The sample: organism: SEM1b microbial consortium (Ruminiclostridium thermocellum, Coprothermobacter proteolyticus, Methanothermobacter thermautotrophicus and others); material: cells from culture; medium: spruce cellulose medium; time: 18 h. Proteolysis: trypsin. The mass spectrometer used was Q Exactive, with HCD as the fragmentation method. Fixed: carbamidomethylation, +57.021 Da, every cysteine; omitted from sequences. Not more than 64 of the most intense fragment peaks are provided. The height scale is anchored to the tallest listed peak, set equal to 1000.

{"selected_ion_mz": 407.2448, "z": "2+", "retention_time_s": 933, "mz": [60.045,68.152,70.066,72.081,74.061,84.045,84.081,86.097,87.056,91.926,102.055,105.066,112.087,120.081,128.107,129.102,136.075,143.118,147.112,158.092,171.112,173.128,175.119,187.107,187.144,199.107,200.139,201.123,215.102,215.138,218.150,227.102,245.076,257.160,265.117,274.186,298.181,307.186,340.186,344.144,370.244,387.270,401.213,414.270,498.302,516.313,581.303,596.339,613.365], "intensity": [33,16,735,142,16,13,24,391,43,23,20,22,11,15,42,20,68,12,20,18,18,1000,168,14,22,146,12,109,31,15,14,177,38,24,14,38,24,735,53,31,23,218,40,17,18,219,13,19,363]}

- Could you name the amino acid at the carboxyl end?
  Arginine, symbol R.

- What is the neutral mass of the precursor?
  Computed: 812.475 Da. Method: (m/z − 1.00728) × 2.

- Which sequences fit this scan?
  SIPEIVR
Est. probability: 0.99

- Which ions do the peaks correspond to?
    175.119 y1 +R
  274.186 y2 +V
  387.270 y3 +I
  516.313 y4 +E
  613.365 y5 +P
  307.186 y5++
  201.123 b2 +SI
  158.092 y1-NH3
  257.160 y2-NH3
  370.244 y3-NH3
  498.302 y4-H2O
  596.339 y5-NH3
  60.045 a1
  173.128 a2
  199.107 PE-CO internal
  227.102 PE internal
  340.186 IPE internal
  70.066 immonium P
  72.081 immonium V
  84.045 immonium E-H2O
  86.097 immonium L/I
  102.055 immonium E
  112.087 immonium R-NH3

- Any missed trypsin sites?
  None were missed.

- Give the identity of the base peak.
  Identity of m/z 173.128: a2 - the first 2 residues (SI), charge 1+, minus CO.

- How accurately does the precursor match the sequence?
  Error in ppm: -0.7 (calculated m/z 407.2451).